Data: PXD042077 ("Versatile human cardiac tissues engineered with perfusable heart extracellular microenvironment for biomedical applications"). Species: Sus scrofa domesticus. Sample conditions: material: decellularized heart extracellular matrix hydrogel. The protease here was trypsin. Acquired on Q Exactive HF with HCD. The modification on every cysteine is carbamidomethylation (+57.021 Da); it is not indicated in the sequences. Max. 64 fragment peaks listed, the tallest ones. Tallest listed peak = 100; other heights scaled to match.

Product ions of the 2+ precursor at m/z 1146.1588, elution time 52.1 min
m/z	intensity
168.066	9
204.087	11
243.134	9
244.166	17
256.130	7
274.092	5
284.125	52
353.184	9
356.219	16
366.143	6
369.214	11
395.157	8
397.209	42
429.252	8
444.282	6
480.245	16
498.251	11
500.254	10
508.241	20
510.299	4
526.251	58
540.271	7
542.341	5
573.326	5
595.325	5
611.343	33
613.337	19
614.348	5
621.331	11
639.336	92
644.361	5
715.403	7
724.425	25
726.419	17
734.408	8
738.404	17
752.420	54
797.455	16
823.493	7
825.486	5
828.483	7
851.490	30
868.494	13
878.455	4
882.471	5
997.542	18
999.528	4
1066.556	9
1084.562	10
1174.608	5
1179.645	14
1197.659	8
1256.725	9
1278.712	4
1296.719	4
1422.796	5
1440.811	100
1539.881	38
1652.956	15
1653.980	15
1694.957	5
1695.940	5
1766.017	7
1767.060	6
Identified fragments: 244.166 is y2 +PK; 444.282 is y4 +SL; 573.326 is y5 +E; 644.361 is y6 +A; 715.403 is y7 +A; 828.483 is y8 +L; 1256.725 is y12; 1440.811 is y14 +PS; 1539.881 is y15 +V; 1652.956 is y16 +I; 284.125 is b3 +PGE; 397.209 is b4 +L; 526.251 is b5 +E; 639.336 is b6 +L; 752.420 is b7 +I; 851.490 is b8 +V; 1422.796 is y14-H2O; 508.241 is b5-H2O; 621.331 is b6-H2O; 734.408 is b7-H2O; 256.130 is a3; 369.214 is a4; 611.343 is a6; 724.425 is a7; 823.493 is a8; 243.134 is int(EL); 353.184 is int(PSPA); 356.219 is int(LEL); 429.252 is int(PAFI); 500.254 is int(PSPAF); 613.337 is int(PSPAFI)
Candidate sequences:
1. PGELELIVPSPAFILAAESLPK [90%]
Calculated monoisotopic mass: 2290.2824 Da
Explained intensity: 72%
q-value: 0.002
Precursor neutral mass: 2290.303 Da
Peptide ends: one end was not made by the enzyme